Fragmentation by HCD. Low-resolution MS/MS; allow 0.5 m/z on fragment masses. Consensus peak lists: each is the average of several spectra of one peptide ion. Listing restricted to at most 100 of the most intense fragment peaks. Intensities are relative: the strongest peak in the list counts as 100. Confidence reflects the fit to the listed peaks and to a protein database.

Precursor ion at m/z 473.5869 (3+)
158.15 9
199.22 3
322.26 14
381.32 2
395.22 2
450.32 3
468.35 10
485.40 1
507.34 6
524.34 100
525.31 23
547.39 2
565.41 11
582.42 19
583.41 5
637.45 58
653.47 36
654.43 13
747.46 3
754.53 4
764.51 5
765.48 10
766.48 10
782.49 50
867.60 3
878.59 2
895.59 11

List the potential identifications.
KPELNAEIMAFR
Conf.: almost certain
Other candidates: none close

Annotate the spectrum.
158.15 (y1-NH3+), 322.26 (y2+), 450.32 (b4-H2O+), 468.35 (b4+), 507.34 (y4-NH3+), 524.34 (y4+), 525.31 (y4+ 13C), 565.41 (b5-NH3+), 582.42 (b5+), 583.41 (b5+ 13C), 637.45 (y5+), 653.47 (b6+), 654.43 (b6+ 13C), 754.53 (a7+), 764.51 (b7-H2O+), 765.48 (b7-NH3+), 782.49 (b7+), 867.60 (a8+), 878.59 (b8-NH3+), 895.59 (b8+)

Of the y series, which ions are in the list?
y2, y4 and y5.

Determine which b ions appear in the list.
b4, b5, b6, b7 and b8.